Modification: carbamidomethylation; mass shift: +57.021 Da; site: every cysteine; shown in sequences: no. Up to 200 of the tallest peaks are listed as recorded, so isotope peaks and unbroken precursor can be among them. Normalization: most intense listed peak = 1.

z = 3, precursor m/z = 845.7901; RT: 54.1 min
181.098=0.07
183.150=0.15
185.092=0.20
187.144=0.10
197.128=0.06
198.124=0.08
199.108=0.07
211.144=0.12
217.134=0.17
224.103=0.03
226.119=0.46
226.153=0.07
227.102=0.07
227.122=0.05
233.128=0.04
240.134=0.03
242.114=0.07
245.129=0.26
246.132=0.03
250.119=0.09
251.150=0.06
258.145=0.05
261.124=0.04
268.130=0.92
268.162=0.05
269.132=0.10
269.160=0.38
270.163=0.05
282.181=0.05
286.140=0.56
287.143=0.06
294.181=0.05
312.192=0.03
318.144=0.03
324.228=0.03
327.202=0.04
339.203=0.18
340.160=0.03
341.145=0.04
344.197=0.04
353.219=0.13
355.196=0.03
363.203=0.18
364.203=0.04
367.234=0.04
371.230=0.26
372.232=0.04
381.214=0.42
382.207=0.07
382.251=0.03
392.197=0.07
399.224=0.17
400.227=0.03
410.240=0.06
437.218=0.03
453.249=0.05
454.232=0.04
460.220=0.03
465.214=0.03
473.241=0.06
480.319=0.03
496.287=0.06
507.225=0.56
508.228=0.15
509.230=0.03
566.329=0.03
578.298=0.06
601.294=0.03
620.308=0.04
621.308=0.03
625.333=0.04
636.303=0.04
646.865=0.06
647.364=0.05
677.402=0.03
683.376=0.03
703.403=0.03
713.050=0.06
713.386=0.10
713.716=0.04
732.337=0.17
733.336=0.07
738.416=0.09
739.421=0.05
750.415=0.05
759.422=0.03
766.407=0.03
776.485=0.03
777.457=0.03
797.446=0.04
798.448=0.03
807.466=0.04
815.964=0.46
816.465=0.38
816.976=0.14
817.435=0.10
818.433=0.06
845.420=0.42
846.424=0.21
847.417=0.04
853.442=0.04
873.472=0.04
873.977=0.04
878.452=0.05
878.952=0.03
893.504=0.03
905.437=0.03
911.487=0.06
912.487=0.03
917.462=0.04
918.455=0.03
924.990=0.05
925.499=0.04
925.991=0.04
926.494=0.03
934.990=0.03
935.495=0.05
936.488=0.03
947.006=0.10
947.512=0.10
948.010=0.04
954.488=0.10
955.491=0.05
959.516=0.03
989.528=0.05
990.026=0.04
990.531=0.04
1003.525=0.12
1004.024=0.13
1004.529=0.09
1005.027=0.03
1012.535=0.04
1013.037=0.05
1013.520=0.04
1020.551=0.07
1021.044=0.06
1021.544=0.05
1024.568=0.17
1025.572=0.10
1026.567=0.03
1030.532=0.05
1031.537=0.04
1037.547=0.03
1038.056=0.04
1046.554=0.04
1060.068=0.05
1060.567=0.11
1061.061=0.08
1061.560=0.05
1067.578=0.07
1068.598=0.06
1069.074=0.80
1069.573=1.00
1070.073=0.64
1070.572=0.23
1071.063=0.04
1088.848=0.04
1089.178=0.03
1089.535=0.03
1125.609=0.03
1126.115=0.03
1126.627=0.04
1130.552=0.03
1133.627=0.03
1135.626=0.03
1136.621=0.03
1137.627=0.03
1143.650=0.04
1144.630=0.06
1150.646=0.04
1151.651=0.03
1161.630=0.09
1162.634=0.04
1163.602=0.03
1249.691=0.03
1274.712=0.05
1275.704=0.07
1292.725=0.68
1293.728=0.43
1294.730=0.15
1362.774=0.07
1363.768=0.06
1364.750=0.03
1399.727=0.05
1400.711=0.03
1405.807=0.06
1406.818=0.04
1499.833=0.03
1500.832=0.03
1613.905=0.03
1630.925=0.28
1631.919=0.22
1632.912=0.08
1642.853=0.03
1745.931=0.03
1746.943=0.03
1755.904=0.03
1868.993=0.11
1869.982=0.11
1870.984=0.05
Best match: SPTIPFFDPQIPKLTDLENLHL [very strong]
Precursor mass error: +2.5 ppm | Matched intensity: 68% | Backbone bonds with an ion: 16 of 21
Annotation: y2 269.160, y3 382.251, y4 496.287, y5 625.333, y6 738.416, y7 853.442, y8 954.488, y9 1067.578, y11 1292.725, y11^2 646.865, y12 1405.807, y12^2 703.403, y14 1630.925, y14^2 815.964, y15 1745.931, y15^2 873.472, y16^2 947.006, y18^2 1069.074, y19^2 1125.609, b2 185.092, b3 286.140, b4 399.224, b8 905.437, b10 1130.552, b18^2 1020.551, y2-18 251.150, y4-17^2 240.134, y11-18 1274.712, y11-17 1275.704, y14-17 1613.905, y18-18^2 1060.068, y18-17^2 1060.567, b3-18 268.130, b4-18 381.214, a3 258.145, a4 371.230, internal PT-18 181.098, internal IP-28 183.150, internal PQ-28 198.124, internal PT 199.108, internal IP 211.144, internal PF-28 217.134, internal PQ 226.119, internal PF 245.129, internal PTI-18 294.181, internal PTI 312.192, internal PQI 339.203, internal DPQ 341.145, internal PFF 392.197, internal DPQI 454.232, internal PFFD 507.225, internal PFFDPQ 732.337, internal PQ M+1 227.122, internal PF M+1 246.132, b3-18 M+1 269.132, y2 M+1 270.163, b3 M+1 287.143, a4 M+1 372.232, b4 M+1 400.227, internal PFFD M+1 508.228, internal PFFD M+2 509.230, y11^2 M+1 647.364, internal PFFDPQ M+1 733.336, y6 M+1 739.421, y14^2 M+1 816.465, y15^2 M+1 873.977, y16^2 M+1 947.512, y16^2 M+2 948.010, y8 M+1 955.491, b18^2 M+1 1021.044, b18^2 M+2 1021.544, y18-17^2 M+1 1061.061, y18-17^2 M+2 1061.560, y18^2 M+1 1069.573, y18^2 M+2 1070.073, y18^2 M+3 1070.572, y19^2 M+1 1126.115, y11 M+1 1293.728, y11 M+2 1294.730, y12 M+1 1406.818, y14 M+1 1631.919, y14 M+2 1632.912, y15 M+1 1746.943

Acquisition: Species sampled: Homo sapiens. Sample conditions: material: breast milk. Dissociation method: HCD.